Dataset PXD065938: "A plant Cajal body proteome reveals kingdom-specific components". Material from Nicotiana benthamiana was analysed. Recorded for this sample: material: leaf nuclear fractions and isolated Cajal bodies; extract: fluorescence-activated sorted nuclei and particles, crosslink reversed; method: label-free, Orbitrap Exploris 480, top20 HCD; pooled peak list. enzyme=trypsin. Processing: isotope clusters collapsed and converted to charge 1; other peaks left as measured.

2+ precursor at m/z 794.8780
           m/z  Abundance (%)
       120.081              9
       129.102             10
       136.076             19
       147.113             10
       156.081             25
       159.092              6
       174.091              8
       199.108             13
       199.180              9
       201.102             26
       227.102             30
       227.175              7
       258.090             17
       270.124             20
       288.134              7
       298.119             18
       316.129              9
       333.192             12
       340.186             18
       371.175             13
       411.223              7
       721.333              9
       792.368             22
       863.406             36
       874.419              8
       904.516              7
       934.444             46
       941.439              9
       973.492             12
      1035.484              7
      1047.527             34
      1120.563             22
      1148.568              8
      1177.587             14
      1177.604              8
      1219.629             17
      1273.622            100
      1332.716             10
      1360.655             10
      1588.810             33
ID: [+42.0106]-WSPELAAAC[+57.0215]EVWK
Chance of being right: 90%
Modifications: acetylation on the N-terminus and carbamidomethylation on C9 | Elemental formula: C73H105N17O21S | Error: +1.4 ppm | Bond coverage: 9 of 12
Peaks accounted for:
y1-H2O: 129.102
y1: 147.113
immonium W: 159.092
PE-CO internal: 199.108
a1: 201.102
PE internal: 227.102
a2: 288.134
b2-H2O: 298.119
b2: 316.129
y2: 333.192
PEL internal: 340.186
PELA internal: 411.223
y5: 721.333
y6: 792.368
y7: 863.406
y8: 934.444
y9: 1047.527
y11: 1273.622
y12: 1360.655